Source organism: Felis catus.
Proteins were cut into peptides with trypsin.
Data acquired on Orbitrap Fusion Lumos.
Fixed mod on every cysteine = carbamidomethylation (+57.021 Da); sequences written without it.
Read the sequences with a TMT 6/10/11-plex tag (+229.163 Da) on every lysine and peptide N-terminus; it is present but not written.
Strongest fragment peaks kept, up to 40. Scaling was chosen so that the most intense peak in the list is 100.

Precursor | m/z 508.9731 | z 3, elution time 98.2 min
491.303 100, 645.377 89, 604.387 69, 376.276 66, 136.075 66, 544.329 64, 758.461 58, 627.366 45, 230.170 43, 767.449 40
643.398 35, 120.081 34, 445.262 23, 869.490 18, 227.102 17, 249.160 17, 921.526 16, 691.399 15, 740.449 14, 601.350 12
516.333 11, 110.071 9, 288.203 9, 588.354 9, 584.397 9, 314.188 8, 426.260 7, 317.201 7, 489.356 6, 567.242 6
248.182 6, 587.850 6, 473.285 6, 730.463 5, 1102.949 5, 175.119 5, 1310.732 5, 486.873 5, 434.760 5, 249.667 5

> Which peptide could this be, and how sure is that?
NTVTIYLDK
Probability: 99%

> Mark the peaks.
[(376.276, "y(1)"), (491.303, "y(2)"), (604.387, "y(3)"), (767.449, "y(4)"), (445.262, "b(2)"), (544.329, "b(3)"), (645.377, "b(4)"), (758.461, "b(5)"), (921.526, "b(6)"), (627.366, "b(4)-H2O"), (740.449, "b(5)-H2O"), (516.333, "a(3)"), (730.463, "a(5)"), (136.075, "immonium Y"), (230.170, "whole tag")]

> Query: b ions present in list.
b2, b3, b4, b5 and b6.